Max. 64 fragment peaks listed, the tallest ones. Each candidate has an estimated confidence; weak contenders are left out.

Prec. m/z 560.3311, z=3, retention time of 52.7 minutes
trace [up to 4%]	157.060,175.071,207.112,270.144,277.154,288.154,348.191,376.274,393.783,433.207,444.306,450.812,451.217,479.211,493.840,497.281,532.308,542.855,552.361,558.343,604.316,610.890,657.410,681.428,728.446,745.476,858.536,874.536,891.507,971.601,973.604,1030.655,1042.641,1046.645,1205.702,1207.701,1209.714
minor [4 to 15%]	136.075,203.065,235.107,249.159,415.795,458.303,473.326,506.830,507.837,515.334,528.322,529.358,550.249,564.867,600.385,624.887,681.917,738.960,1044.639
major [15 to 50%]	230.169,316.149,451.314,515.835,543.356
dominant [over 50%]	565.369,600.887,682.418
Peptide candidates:
  SDLYAVEAK(tmt)K(tmt)P (99%)
Formula: C71[13C]8H129N15[15N]2O22
Precursor error: +0.4 ppm
Share of listed intensity explained: 71%
Bond coverage: 8 of 10
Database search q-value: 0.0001
Source protein: Omega-amidase NIT2 (NIT2, A0ABI7X8I0)
Organism: Felis catus
Stretches of unproven order: S1-D2, K10-P11
What each peak is: y2 at 473.326, y3^2 at 415.795, y4^2 at 451.314, y5 at 1030.655, y5^2 at 515.835, y6^2 at 565.369, y7^2 at 600.887, y8^2 at 682.418, y9^2 at 738.960, b2 at 203.065, b3 at 316.149, b4 at 479.211, b5 at 550.249, y5-H2O^2 at 506.830, a2 at 175.071, a3 at 288.154, a4 at 451.217, int(YA-CO) at 207.112, int(YA) at 235.107, int(LY-CO) at 249.159, int(LY) at 277.154, int(LYA) at 348.191, int(EAK(tmt)) at 558.343, int(VEAK(tmt)) at 657.410, immonium Y at 136.075, tag ion at 230.169

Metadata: The sample derives from Felis catus. Sample conditions: material: kidney cortex. Peptides were generated by digestion with trypsin. Acquisition was done on Orbitrap Fusion Lumos.